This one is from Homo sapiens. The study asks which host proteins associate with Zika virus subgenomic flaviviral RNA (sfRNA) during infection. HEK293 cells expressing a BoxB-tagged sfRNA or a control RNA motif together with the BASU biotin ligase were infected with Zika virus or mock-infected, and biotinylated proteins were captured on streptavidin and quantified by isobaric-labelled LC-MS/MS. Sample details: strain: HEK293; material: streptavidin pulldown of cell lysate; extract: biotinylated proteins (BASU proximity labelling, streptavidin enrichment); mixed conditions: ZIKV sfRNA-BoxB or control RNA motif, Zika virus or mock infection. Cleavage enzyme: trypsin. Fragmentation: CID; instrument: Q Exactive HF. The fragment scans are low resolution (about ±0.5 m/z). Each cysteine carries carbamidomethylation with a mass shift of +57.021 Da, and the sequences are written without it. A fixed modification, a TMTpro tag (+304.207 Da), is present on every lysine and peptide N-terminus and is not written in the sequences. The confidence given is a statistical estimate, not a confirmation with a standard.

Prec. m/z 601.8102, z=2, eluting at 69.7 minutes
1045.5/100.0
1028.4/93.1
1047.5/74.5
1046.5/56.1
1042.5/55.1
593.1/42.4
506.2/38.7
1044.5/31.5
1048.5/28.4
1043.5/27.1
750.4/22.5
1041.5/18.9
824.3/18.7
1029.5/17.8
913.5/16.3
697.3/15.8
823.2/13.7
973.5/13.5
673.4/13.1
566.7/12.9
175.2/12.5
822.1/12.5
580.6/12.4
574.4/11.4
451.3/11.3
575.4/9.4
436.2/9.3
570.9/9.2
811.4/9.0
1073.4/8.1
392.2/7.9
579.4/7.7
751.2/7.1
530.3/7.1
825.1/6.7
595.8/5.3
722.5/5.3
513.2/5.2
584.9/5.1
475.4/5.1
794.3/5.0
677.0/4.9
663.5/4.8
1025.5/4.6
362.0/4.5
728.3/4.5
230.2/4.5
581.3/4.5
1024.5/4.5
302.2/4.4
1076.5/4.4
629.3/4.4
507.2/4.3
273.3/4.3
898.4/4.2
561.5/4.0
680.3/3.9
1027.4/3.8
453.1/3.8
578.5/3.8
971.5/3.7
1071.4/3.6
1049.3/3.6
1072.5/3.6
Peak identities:
m/z 175.2: y1
m/z 392.2: b1
m/z 436.2: y3-NH3
m/z 453.1: y3
m/z 506.2: b2
m/z 507.2: b2 iso1
m/z 593.1: precursor-H2O++
m/z 680.3: y5-NH3
m/z 697.3: y5
m/z 722.5: a4
m/z 750.4: b4
m/z 751.2: b4 iso1
m/z 794.3: y6-NH3
m/z 811.4: y6
m/z 913.5: b5
m/z 1028.4: b6
m/z 1029.5: b6 iso1
Sequence: SNPFYDR 95%
Mods: only the fixed ones | Theoretical neutral mass: 1201.6052 Da | Precursor mass error: +0.5 ppm | Share of listed intensity explained: 32% | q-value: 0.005 | Protein match: Mediator of RNA polymerase II transcription subunit 6 (MED6, O75586) | Position in protein: 37-43 | Organism: Homo sapiens | Order not fixed by the main ion series: P3-F4